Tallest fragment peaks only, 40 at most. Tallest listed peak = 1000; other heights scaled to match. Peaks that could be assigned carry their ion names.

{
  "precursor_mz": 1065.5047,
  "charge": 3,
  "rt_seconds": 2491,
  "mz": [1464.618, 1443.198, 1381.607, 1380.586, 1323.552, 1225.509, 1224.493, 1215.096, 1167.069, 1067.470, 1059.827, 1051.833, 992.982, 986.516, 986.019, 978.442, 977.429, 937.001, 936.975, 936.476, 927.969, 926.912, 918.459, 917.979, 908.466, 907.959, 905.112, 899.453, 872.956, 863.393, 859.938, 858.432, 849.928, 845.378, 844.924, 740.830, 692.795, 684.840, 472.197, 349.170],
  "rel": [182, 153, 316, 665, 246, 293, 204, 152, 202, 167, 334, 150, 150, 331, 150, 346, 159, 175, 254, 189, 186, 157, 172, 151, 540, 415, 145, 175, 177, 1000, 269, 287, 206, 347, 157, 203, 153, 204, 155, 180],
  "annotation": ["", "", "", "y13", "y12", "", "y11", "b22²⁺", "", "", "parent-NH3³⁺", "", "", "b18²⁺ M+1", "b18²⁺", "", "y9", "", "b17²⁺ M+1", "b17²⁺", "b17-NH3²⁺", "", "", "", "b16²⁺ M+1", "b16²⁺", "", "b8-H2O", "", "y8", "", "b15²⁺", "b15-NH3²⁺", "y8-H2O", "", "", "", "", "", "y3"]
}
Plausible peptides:
* C[Pyro-carbamidomethyl]KGLNTFLHTSFINVVGVC[Carbamidomethyl]SNPSGLC[Carbamidomethyl]SDK (0.30)
Observed mass: 3193.492 Da

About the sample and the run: Origin (species): Mus musculus. The sample: material: spleen macrophages; health: beta-thalassemia; genotype: Hbbth3/+ (heterozygous beta1/beta2 globin deletion). Proteins were proteolysed with trypsin. Spectra were acquired on timsTOF Pro 2.